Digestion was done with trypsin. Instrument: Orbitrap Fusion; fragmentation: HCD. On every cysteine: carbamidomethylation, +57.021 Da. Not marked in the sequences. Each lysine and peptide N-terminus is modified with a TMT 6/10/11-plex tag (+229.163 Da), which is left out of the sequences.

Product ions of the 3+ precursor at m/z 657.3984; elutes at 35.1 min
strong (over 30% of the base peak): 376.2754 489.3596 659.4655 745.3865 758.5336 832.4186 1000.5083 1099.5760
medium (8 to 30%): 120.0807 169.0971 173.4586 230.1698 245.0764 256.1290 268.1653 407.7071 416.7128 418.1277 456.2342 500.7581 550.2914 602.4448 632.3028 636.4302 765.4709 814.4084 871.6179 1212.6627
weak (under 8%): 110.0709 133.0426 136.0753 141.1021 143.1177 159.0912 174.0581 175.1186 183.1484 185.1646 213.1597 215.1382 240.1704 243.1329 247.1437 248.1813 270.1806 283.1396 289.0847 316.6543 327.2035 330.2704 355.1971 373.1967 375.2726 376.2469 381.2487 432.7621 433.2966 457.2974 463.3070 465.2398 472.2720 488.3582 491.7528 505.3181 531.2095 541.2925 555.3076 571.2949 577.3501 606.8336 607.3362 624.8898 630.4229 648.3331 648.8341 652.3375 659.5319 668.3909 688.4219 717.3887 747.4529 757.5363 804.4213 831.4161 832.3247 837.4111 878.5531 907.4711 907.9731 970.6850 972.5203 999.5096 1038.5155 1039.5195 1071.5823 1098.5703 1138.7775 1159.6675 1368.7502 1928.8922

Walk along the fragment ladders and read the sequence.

Taking the precursor at m/z 657.3984 with its charge of 3+, we get a neutral mass of 1969.173 Da.

y ladder (C-terminus first), start = water + proton (19.018):
y1 376.2754: +357.2576 = K(+229.16)
y2 489.3596: +113.0842 = L/I
y3 602.4448: +113.0852 = L/I
y4 659.4655: +57.0207 = G
y5 758.5336: +99.0681 = V
y6 871.6179: +113.0843 = L/I
y7 970.6850: +99.0671 = V
y9 1138.7775: +168.0925 = possibly A + P (order not shown)
Intact peptide (MH+) less the final y ion: 831.40 = an unread stretch

b ions: N-terminus first, starting mass one proton (1.007):
b 472.2720: +471.2647 = possibly N + Q, after taking off the terminal +229.16 (order not shown)
b 632.3028: +160.0308 = C(+57.02)
b 745.3865: +113.0837 = L/I
b 832.4186: +87.0321 = S
b 1000.5083: +168.0897 = possibly A + P (order not shown)
b 1099.5760: +99.0677 = V
b 1212.6627: +113.0867 = L/I
b 1368.7502: +156.0875 = possibly R, or G + V (order not shown)
Remainder from the last b ion to MH+ minus water: 583.42 = an unread stretch

So far the sequence reads [gap 471.2647]CLS[gap 168.0897]VLVGLLK, with masses in place of the unread parts. Mass does not tell L from I, so L stands for either.

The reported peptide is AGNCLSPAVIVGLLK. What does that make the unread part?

(+229.16)-AGN accounts for the 471.2647 gap (calc. 471.264).
PA accounts for the 168.0897 gap (calc. 168.090).
The peptide's calculated mass is 1969.180 Da.

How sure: secure
Peak annotations:
  133.04 immonium C(cam)
  141.10 internal-PA-28
  169.10 internal-PA
  185.16 internal-VI-28
  213.16 internal-VI
  230.17 tag ion
  256.13 internal-SPA
  268.17 internal-PAV
  270.18 internal-IVG
  355.20 internal-SPAV
  376.28 y1
  381.25 internal-PAVI
  472.27 b3
  489.36 y2
  602.44 y3
  632.30 b4
  659.47 y4
  717.39 a5
  745.39 b5
  758.53 y5
  804.42 a6
  814.41 b6-18
  832.42 b6
  871.62 y6
  970.69 y7
  972.52 a8
  1000.51 b8
  1071.58 a9
  1099.58 b9
  1138.78 y9
  1212.66 b10
  1368.75 b12